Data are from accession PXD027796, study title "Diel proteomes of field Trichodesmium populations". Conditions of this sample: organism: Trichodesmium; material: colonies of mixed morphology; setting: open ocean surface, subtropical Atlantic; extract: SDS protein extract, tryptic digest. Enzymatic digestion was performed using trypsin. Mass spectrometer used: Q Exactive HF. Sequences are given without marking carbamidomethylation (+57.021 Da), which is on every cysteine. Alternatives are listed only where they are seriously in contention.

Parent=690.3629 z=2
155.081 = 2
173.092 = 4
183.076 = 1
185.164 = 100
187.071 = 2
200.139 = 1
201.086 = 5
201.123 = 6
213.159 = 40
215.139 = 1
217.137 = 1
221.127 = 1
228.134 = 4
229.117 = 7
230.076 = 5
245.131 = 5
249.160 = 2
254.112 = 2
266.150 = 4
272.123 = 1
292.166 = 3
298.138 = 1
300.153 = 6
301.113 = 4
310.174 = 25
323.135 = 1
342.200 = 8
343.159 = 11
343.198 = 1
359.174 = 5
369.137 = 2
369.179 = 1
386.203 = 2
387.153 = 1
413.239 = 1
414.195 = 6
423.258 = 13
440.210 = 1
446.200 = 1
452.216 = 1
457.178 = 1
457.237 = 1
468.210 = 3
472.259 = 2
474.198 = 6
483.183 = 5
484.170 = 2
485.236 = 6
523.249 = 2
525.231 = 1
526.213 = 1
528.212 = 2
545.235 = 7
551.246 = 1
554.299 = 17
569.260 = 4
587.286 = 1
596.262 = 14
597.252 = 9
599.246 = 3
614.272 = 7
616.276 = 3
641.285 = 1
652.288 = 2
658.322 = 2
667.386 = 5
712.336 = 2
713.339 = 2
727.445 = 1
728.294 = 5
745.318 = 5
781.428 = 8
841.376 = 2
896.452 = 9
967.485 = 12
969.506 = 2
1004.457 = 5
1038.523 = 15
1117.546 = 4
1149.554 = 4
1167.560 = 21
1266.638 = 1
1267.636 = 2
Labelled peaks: 310.174 -> y(2), 423.258 -> y(3), 554.299 -> y(4), 667.386 -> y(5), 781.428 -> y(6), 896.452 -> y(7), 967.485 -> y(8), 1038.523 -> y(9), 1167.560 -> y(10), 1266.638 -> y(11), 213.159 -> b(2), 342.200 -> b(3), 413.239 -> b(4), 713.339 -> b(7), 292.166 -> y(2)-18, 440.210 -> y(7)-17^2, 1149.554 -> y(10)-18, 185.164 -> a(2), 173.092 -> internal EA-28, 183.076 -> internal EA-18, 187.071 -> internal AD, 200.139 -> internal NL-28, 201.086 -> internal EA, 201.123 -> internal VE-28, 217.137 -> internal LM-28, 228.134 -> internal NL, 229.117 -> internal VE, 230.076 -> internal DN, 245.131 -> internal LM, 254.112 -> internal EAA-18, 272.123 -> internal EAA, 300.153 -> internal VEA, 301.113 -> internal ADN, 343.159 -> internal DNL, 359.174 -> internal NLM, 414.195 -> internal ADNL, 472.259 -> internal NLMI, 474.198 -> internal DNLM, 1267.636 -> y(11) M+1
Sequences that fit:
1. LVEAADNLMIYK, probability 99%
Modified residues: none
Explained intensity: 75%
Bonds covered: 10 of 11
Order not shown by the fragments: Y11-K12